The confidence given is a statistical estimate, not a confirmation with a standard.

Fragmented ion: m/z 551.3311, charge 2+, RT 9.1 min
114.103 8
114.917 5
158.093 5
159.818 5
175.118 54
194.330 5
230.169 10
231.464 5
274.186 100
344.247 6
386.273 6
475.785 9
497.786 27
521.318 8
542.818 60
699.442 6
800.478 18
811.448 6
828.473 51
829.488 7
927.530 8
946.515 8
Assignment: [+229.1629]-RLEAEVR
Probability: 0.90
Close rivals: none
Modified residues: a TMT 6/10/11-plex tag on the N-terminus
Elemental formula: C44[13C]4H85N14[15N]O14
Monoisotopic mass: 1100.6505 Da
Error: -2.6 ppm
Cleavages seen: 4 of 6
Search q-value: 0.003
Order not fixed by the main ion series: L2-A4
Annotated peaks: y(1)-NH3 = 158.093; y(1) = 175.118; intact tag = 230.169; y(2) = 274.186; b(1) = 386.273; precursor-NH3²⁺ = 542.818; b(4) = 699.442; a(5) = 800.478; b(5)-NH3 = 811.448; b(5) = 828.473; b(6) = 927.530

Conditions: The sample under study is from Qipengyuania flava. Recorded for this sample: strain: 21-3; genome: CP032228; material: cells; genotype: wild type; medium: 2216E marine broth in artificial seawater. Digestion was done with trypsin. Note that the data were acquired on Q Exactive Plus with HCD fragmentation.